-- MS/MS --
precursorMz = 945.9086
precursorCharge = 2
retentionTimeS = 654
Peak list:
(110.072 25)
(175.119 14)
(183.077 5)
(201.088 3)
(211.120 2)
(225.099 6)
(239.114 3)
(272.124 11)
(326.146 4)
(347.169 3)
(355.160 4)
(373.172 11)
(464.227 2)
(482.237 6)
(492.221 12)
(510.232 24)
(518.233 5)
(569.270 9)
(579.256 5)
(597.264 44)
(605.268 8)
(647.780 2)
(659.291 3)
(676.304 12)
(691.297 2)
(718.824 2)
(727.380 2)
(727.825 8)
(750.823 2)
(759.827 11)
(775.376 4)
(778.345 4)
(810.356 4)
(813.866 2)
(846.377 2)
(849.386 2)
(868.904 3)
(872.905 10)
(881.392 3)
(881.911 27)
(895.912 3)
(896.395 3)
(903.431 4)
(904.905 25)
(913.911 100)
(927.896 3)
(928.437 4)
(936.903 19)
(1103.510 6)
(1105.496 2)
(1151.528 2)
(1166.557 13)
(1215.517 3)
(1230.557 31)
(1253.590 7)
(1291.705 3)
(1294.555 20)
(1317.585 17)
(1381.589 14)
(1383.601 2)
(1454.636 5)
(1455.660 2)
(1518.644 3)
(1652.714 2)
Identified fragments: 175.119 = y1 +R, 347.169 = y3 +GD, 518.233 = y5 +GN, 605.268 = y6 +S, 676.304 = y7 +A, 775.376 = y8 +V, 903.431 = y9 +Q, 1294.555 = y12 +PM(ox)M(ox), 647.780 = y12 2+, 1381.589 = y13 +S, 691.297 = y13 2+, 1518.644 = y14 +H, 759.827 = y14 2+, 810.356 = y15 2+ +T, 881.392 = y17 2+ +AA, 201.088 = b2 +(ac)-SA, 272.124 = b3 +A, 373.172 = b4 +T, 510.232 = b5 +H, 597.264 = b6 +S, 1215.517 = b11, 1230.557 = y12-CH4SO, 1317.585 = y13-CH4SO, 727.825 = y14-CH4SO 2+, 750.823 = y14-H2O 2+, 849.386 = y17-CH4SO 2+, 183.077 = b2-H2O, 355.160 = b4-H2O, 492.221 = b5-H2O, 579.256 = b6-H2O, 482.237 = a5, 569.270 = a6, 913.911 = p-CH4SO 2+, 936.903 = p-H2O 2+, 211.120 = internal TH-CO, 225.099 = internal HS, 239.114 = internal TH, 326.146 = internal THS, 110.072 = imm H
Interpretation: (ac)-SAATHSPM(ox)M(ox)QVASGNGDR
Conf.: 99%
Alternatives: none
PTMs: acetylation on the N-terminus, oxidation on M8 and oxidation on M9; Mass error: +1.6 ppm; Matched intensity: 77%; Cleavages seen: 13 of 17; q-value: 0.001; Source protein: BAG family molecular chaperone regulator 3 (BAG3, O95817); Species: Homo sapiens; Observed mass: 1889.803 Da; Residues the ladder does not order: P7-M9, G14-N15, G16-D17

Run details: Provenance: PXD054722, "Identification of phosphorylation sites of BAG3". The specimen is from Homo sapiens. Sample details: strain: HEK293; material: cells; genotype: BAG3-FLAG + empty Myc vector; extract: anti-FLAG immunoprecipitate, BAG3 gel band, trypsin digest. Proteins were digested with trypsin. Instrument: Q Exactive, HCD.